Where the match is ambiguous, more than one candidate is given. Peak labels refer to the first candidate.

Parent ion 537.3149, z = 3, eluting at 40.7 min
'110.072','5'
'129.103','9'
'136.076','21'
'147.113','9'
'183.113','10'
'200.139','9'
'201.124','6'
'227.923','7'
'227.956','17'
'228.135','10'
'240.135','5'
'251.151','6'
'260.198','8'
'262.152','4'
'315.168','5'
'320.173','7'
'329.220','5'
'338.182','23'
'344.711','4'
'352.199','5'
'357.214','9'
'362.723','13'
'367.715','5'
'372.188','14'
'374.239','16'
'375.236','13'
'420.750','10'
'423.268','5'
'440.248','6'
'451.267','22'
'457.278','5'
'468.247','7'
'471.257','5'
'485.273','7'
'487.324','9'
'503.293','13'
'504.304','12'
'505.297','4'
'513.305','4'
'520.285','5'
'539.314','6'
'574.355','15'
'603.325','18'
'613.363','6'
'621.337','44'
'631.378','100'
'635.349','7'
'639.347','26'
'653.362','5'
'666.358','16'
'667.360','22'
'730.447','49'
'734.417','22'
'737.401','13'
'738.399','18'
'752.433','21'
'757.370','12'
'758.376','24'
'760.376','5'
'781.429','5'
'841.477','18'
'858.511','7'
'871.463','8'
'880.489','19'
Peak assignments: 147.11 y1 +K; 260.20 y2 +I; 374.24 y3 +N; 487.32 y4 +L; 574.36 y5 +S; 631.38 y6 +G; 730.45 y7 +V; 858.51 y8 +Q; 201.12 b2 +VT; 338.18 b3 +H; 451.27 b4 +L; 639.35 b6 +ST; 320.17 b6 2+; 752.43 b7 +L; 880.49 b8 +Q; 129.10 y1-H2O; 357.21 y3-NH3; 613.36 y6-H2O; 841.48 y8-NH3; 420.75 y8-H2O 2+; 183.11 b2-H2O; 520.29 b5-H2O; 621.34 b6-H2O; 734.42 b7-H2O; 367.72 b7-H2O 2+; 667.36 b13-NH3 2+; 200.14 QV-CO internal; 228.14 QV internal; 251.15 HL internal; 315.17 SLN internal; 352.20 THL internal; 372.19 QVGS internal; 110.07 imm(H)
Proposed sequence: VTHLSTLQVGSLNIK
ID confidence: almost certain, 99%
Also possible: none found
Molecular formula: C71H124N20O22; Calculated mass: 1608.9199 Da; Precursor error: +1.8 ppm; Matched intensity: 65%; Cleavages seen: 12 of 14; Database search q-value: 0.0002; Source protein: Hydroxyacylglutathione hydrolase, mitochondrial (Hagh, A0A0A7HSI1); Organism: Heterocephalus glaber; Order not shown by the fragments: V1-T2, S5-T6
Further peaks fit a co-eluting peptide: KLEAAEDIAYQLSR (3+, m/z 536.29): 262.15 y2; 375.24 y3; 503.29 y4; 513.31 b5; 666.36 y5; 757.37 b7

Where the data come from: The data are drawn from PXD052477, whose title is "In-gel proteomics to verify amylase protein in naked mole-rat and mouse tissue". Species listed for the study: Mus musculus and Heterocephalus glaber. The sample: extract: in-gel tryptic digest. The enzyme used for digestion was trypsin. Measured on Orbitrap Exploris 480 (HCD).